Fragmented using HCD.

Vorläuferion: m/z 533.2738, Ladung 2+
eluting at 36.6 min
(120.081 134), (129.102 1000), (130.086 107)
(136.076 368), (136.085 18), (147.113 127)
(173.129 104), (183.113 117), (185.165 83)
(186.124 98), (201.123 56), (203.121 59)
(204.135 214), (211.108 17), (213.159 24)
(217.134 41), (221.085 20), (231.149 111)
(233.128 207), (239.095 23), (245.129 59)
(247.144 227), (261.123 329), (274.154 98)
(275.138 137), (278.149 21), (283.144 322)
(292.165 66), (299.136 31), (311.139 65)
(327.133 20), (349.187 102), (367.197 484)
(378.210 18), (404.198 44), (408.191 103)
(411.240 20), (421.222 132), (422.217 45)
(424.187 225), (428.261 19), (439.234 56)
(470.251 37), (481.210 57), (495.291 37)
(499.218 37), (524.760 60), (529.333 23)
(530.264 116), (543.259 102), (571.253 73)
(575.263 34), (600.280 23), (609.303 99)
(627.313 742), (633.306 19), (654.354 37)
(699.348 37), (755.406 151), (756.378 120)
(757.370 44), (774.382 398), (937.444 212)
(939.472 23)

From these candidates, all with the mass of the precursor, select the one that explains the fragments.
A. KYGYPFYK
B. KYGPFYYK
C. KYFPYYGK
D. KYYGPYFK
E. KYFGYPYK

Answer C: KYFPYYGK.

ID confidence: almost certain, 99%
Peak annotations:
ion	m/z
y1	147.113
y2	204.135
y3	367.197
y4	530.264
y5	627.313
y6	774.382
y7	937.444
b2	292.165
b3	439.234
b5	699.348
y1-H2O	129.102
y1-NH3	130.086
y2-H2O	186.124
y3-H2O	349.187
b2-H2O	274.154
b2-NH3	275.138
b3-H2O	421.222
a3	411.240
prec-NH3^2	524.760
internal FP-CO	217.134
internal PY-CO	233.128
internal FP	245.129
internal PY	261.123
internal YF-CO	283.144
internal YY-CO	299.136
internal YF	311.139
internal YY	327.133
internal YFP	408.191
internal PYY	424.187
internal PYYG	481.210
internal YFPY	571.253
imm F	120.081
imm Y	136.076